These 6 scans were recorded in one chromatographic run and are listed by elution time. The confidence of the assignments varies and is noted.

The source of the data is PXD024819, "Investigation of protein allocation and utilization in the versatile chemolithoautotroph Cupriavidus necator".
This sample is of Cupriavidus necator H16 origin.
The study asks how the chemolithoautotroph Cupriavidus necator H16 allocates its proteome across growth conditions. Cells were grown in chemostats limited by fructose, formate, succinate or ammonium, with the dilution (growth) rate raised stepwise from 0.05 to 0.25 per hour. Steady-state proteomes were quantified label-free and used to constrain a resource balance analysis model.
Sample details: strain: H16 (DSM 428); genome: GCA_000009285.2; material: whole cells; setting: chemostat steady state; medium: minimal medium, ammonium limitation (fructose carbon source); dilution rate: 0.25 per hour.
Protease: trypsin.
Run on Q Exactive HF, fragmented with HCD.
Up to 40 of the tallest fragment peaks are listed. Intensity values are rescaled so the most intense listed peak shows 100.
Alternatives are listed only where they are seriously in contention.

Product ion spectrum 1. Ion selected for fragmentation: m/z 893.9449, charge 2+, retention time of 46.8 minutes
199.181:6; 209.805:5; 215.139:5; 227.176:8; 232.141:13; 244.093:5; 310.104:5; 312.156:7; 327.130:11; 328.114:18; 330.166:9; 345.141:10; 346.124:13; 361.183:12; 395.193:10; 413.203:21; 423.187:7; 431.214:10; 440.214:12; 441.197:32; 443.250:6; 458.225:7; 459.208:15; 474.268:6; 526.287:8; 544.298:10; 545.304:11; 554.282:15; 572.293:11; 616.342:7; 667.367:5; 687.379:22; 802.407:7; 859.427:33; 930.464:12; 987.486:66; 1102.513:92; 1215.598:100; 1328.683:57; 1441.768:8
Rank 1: EN[Deamidated]TIIIDGAGDAAAIEGR
P(correct): 0.80
Assigned peaks: 1215.598 [y13], 1102.513 [y12], 987.486 [y11], 1328.683 [y14], 859.427 [y9], 441.197 [b4-18], 687.379 [y7], 328.114 [b3-18], 554.282 [b5-18], 459.208 [b4], 232.141 [y2], 346.124 [b3], 930.464 [y10], 361.183 [y3], 572.293 [b5], 545.304 [y5], 544.298 [a5], 431.214 [a4], 330.166 [internal N[Deamidated]TI], 1441.768 [y15], 227.176 [internal II], 802.407 [y8], 312.156 [internal N[Deamidated]TI-18], 616.342 [y6], 474.268 [y4], 199.181 [internal II-28], 443.250 [internal N[Deamidated]TII], 667.367 [b6-18], 244.093 [internal DGA], 215.139 [internal TI]

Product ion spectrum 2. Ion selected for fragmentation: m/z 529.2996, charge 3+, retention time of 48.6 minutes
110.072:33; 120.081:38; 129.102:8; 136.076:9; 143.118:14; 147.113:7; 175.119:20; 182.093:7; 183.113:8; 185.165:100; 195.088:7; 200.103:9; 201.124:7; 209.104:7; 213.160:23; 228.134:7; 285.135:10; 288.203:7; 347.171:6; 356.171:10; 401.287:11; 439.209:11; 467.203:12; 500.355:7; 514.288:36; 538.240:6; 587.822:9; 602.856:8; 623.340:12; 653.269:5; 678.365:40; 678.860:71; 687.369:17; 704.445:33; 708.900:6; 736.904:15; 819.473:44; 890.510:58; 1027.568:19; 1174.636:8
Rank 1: LVQAFHAN[Deamidated]GFVILR
P(correct): 0.99
Assigned peaks: 185.165 [a2], 678.860 [y12-17(2+)], 890.510 [y8], 819.473 [y7], 120.081 [imm. F], 514.288 [y9(2+)], 704.445 [y6], 110.072 [imm. H], 213.160 [b2], 175.119 [y1], 1027.568 [y9], 687.369 [y12(2+)], 736.904 [y13(2+)], 623.340 [y11(2+)], 401.287 [y3], 285.135 [internal FH], 356.171 [internal AFH], 587.822 [y10(2+)], 200.103 [internal QA], 1174.636 [y10], 288.203 [y2], 500.355 [y4], 209.104 [internal HA], 228.134 [internal VQ], 347.171 [internal QAF]

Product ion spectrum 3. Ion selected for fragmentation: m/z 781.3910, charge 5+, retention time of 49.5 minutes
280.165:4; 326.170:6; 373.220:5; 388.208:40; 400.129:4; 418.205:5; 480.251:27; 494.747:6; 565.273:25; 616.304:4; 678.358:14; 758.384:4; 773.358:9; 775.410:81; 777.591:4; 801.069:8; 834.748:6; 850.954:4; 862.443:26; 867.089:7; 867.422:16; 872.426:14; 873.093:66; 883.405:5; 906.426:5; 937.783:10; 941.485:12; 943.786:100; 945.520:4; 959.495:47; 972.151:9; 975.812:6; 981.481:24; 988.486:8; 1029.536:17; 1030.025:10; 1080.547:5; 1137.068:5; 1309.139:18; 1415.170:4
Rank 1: IGVIFGSRNEVERIEGYHTDQTDPDLPSPLFNER via the M+2 peak
P(correct): 0.90
Assigned peaks: 943.786 [b25(3+)], 775.410 [y6], 873.093 [b23(3+)], 959.495 [y8], 388.208 [y6(2+)], 480.251 [y8(2+)], 862.443 [y7], 565.273 [y4], 981.481 [b26(3+)], 1309.139 [b23(2+)], 867.422 [y22(3+)], 678.358 [y5], 941.485 [y8-18], 801.069 [b21(3+)], 834.748 [b22(3+)], 326.170 [internal PDL], 1137.068 [b20(2+)], 418.205 [y3], 1415.170 [b25(2+)], 758.384 [b20(3+)], 777.591 [precursor-17(5+)]

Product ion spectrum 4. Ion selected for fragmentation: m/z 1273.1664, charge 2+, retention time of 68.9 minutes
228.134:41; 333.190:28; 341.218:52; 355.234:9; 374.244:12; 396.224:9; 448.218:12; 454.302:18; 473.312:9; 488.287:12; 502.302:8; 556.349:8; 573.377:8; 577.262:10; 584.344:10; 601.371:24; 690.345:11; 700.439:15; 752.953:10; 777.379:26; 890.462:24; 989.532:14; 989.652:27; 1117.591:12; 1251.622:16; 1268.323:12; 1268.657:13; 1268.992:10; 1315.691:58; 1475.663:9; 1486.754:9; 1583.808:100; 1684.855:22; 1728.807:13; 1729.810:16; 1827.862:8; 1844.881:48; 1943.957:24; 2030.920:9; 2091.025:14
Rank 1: VQLLFVC[Carbamidomethyl]TPGNPTGAVLSLEDWK via the M+1 peak
P(correct): 0.99
Assigned peaks: 1583.808 [y15], 1315.691 [y12], 341.218 [b3], 1844.881 [y17], 228.134 [b2], 333.190 [y2], 777.379 [y6], 1943.957 [y18], 890.462 [y7], 601.371 [b5], 1684.855 [y16], 454.302 [b4], 700.439 [b6], 989.532 [y8], 2091.025 [y19], 1117.591 [y10], 374.244 [internal LLF], 448.218 [y3], 690.345 [y5], 577.262 [y4], 584.344 [b5-17], 1486.754 [y14], 355.234 [internal QLL], 473.312 [internal LLFV], 1827.862 [y17-17], 502.302 [internal QLLF], 573.377 [a5]

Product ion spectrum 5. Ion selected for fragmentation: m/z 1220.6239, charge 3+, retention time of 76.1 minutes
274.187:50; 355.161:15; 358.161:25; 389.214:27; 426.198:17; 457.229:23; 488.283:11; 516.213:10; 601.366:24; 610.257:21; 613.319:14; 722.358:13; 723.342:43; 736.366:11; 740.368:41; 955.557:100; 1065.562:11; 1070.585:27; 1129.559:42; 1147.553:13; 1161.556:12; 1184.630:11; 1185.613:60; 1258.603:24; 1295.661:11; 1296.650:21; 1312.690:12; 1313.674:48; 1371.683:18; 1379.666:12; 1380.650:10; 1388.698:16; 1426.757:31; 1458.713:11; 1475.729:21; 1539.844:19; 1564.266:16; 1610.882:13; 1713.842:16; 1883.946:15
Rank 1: QQQNQLPYFGALSPQEAFALLQN[Deamidated]DPSAVLVDVR via the M+2 peak
P(correct): 0.90
Assigned peaks: 955.557 [y9], 1185.613 [y11], 274.187 [y2], 1313.674 [y12], 723.342 [b6-17], 740.368 [b6], 1426.757 [y13], 1070.585 [y10], 389.214 [y3], 601.366 [y5], 1296.650 [y12-17], 1475.729 [b13], 610.257 [b5-17], 1539.844 [y14], 426.198 [internal PQEA], 1388.698 [b12], 355.161 [internal PQE], 1610.882 [y15], 722.358 [b6-18], 1147.553 [b9], 488.283 [y4], 1458.713 [b13-17], 1295.661 [y12-18]

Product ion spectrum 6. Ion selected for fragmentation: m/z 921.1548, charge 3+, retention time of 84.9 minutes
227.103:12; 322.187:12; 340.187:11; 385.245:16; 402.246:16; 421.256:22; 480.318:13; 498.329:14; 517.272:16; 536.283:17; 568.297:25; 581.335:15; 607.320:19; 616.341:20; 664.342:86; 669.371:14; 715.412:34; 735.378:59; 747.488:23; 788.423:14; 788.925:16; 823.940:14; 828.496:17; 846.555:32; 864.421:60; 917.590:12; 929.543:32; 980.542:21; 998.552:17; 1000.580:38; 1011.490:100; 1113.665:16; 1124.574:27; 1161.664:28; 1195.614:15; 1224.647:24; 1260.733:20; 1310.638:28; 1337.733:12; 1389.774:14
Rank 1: IVATLGPASSTPELIDALFEAGADVFR via the M+1 peak
P(correct): 0.99
Assigned peaks: 1011.490 [y9], 664.342 [y6], 864.421 [y8], 735.378 [y7], 1310.638 [y12], 1124.574 [y10], 568.297 [internal PELID], 1224.647 [b13], 421.256 [y3], 980.542 [b11-18], 607.320 [y5], 536.283 [y4], 998.552 [b11], 385.245 [b4], 1195.614 [y11], 498.329 [b5], 480.318 [b5-18], 227.103 [internal PE], 322.187 [y2], 1337.733 [b14], 340.187 [internal PEL]